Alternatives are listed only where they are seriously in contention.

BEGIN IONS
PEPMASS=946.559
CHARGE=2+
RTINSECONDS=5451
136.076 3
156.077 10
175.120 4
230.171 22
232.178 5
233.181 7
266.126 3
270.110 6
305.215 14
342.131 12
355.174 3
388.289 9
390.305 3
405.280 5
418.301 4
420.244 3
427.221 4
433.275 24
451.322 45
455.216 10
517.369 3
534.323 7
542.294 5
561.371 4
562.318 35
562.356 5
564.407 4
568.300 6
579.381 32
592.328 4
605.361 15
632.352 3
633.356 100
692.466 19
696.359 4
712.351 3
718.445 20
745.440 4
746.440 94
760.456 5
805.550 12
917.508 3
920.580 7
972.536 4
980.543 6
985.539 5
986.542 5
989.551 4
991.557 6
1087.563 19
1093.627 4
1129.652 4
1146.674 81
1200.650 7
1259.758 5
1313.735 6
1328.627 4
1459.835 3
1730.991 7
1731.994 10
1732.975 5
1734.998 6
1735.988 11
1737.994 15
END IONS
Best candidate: [+304.2071]-QEAIPEDIIQK[+304.2071]
Match probability: 99%
Mods: a TMTpro tag on the N-terminus and a TMTpro tag on K11
Calculated mass: 1891.0912 Da
Intensity explained: 74%
Protein match: Insulin-degrading enzyme (Ide, Q8CGB9)
Organism: Mus musculus
Observed mass: 1891.103 Da
Order taken from the database: P5-E6
Explained peaks:
305.215	tag ion
342.131	int. PED
405.280	a1
433.275	b1
451.322	y1
455.216	int. IPED
534.323	a2
561.371	y2-H2O
562.318	b2
562.356	y2-NH3
568.300	int. PEDII
579.381	y2
605.361	a3
633.356	b3
692.466	y3
696.359	int. PEDIIQ
718.445	a4
746.440	b4
805.550	y4
920.580	y5
972.536	b6
1087.563	b7
1129.652	y7-NH3
1146.674	y7
1200.650	b8
1259.758	y8
1313.735	b9
1459.835	y10

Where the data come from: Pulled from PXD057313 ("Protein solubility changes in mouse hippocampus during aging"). The biological material was derived from Mus musculus. The sample: run type: fraction series; material: hippocampus; fraction: 34. Digestion of the proteins employed trypsin. Acquisition details: instrument Orbitrap Exploris 480, fragmentation HCD.